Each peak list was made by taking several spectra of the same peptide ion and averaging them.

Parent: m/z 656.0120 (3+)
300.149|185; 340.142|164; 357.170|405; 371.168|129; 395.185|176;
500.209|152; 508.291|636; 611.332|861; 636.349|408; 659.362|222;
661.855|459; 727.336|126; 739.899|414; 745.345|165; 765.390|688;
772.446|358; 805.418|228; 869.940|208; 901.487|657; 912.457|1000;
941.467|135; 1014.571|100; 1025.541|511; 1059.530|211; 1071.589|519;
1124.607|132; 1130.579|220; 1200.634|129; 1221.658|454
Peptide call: LNEMGVTPVLFEQPVHR (prob. 99%)
Residues the ladder does not order: L1-N2, G5-V6, P14-R17
Marked peaks:
ion	m/z
y4	508.291
y5	636.349
y6	765.390
y7	912.457
y8	1025.541
y9	1124.607
y10	1221.658
y10(2+)	611.332
y11(2+)	661.855
y13(2+)	739.899
y14(2+)	805.418
y15(2+)	869.940
b3	357.170
b7	745.345
b9	941.467
b3-NH3	340.142
b7-H2O	727.336

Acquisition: The material is from Zea mays. Fragmentation: CID.